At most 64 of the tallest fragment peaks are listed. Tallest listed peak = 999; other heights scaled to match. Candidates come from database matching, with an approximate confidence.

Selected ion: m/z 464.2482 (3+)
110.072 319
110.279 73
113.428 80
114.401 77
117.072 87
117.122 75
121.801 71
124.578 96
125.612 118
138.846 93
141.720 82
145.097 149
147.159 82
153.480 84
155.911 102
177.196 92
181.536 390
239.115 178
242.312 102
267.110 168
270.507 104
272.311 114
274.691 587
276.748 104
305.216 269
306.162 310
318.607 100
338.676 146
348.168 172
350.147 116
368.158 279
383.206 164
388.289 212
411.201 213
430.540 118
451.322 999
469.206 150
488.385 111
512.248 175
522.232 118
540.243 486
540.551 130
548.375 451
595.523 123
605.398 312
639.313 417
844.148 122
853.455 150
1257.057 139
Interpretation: ATTHEVM[+15.9949]GPK[+304.2071]
ID confidence: 99%
PTMs: oxidation on M7 and a TMTpro tag on K10
Molecular formula: C53[13C]7H100N14[15N]2O19S
Protein: Clathrin coat assembly protein AP180 (Snap91, Q61548)
Organism: Mus musculus
Neutral mass: 1389.723 Da
Order not shown by the fragments: A1-H4
Annotated peaks:
110.072 → Imm-H
145.097 → a2
239.115 → TH internal
267.110 → HE internal
274.691 → y2++
305.216 → tag ion
350.147 → THE-H2O internal
368.158 → THE internal
383.206 → a4
411.201 → b4
451.322 → y1
469.206 → TTHE internal
512.248 → a5
522.232 → b5-H2O
540.243 → b5
548.375 → y2
605.398 → y3
639.313 → b6

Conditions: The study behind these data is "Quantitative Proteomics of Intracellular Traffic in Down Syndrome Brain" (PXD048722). In terms of species, the sample is from Mus musculus. Cortex synaptic (Triton-insoluble) fraction; urea/thiourea extraction, barocycler trypsin digestion, TMTpro 16plex labelling, high-pH reversed-phase fractionation with concatenation; nanoLC C18 on Orbitrap Eclipse with FAIMS (CV -45/-60/-75), HCD MS2. Protein cleavage by trypsin.